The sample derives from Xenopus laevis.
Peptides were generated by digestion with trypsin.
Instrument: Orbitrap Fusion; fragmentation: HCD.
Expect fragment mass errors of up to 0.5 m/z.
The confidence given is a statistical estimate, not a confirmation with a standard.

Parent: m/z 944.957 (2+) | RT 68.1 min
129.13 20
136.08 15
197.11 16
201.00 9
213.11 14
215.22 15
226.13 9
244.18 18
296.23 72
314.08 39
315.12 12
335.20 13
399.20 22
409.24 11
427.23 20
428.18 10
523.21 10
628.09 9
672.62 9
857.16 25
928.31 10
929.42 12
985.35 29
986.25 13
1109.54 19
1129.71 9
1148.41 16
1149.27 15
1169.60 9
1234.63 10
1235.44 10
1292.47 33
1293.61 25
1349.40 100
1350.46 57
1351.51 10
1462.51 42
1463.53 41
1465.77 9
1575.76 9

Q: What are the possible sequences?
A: ITVIIGGSYGAGNYGMCGR
Probability: 0.99
Close rivals: none found

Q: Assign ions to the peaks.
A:
136.08 imm. Y
197.11 b2-H2O
215.22 b2
296.23 b3-H2O
314.08 b3
335.20 y3
399.20 a4
409.24 b4-H2O
427.23 b4
523.21 y5
857.16 y8
928.31 y9
985.35 y10
986.25 y10 13C
1148.41 y11
1149.27 y11 13C
1292.47 y13
1293.61 y13 13C
1349.40 y14
1350.46 y14 13C
1462.51 y15
1463.53 y15 13C
1575.76 y16